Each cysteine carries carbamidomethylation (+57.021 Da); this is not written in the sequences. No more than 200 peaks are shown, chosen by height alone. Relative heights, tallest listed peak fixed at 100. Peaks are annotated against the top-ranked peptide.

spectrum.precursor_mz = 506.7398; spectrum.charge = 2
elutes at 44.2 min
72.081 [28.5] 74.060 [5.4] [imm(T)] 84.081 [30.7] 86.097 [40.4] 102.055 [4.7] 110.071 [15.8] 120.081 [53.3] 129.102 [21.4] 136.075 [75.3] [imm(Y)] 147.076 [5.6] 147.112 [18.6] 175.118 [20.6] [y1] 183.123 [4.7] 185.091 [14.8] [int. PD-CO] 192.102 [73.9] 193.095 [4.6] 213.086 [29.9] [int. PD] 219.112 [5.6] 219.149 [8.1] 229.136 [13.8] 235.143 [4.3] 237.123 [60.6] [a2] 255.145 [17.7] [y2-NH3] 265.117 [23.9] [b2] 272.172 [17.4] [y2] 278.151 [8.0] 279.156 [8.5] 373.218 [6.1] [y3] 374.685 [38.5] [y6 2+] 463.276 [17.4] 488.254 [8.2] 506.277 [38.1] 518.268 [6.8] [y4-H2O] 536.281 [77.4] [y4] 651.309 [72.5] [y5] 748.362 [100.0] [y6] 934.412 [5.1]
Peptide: YTPDYTPR (firm, 99%)
Modified residues: none | Molecular formula: C46H65N11O15 | Calculated monoisotopic mass: 1011.4662 Da | Bond coverage: 6 of 7 | Protein match: Rhoptry-associated protein 1 (PBANKA_1032100, A0A509ALK9) | Protein positions: 141-148 | Observed mass: 1011.465 Da

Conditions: Digestion protease: trypsin. These spectra were measured on Q Exactive Plus.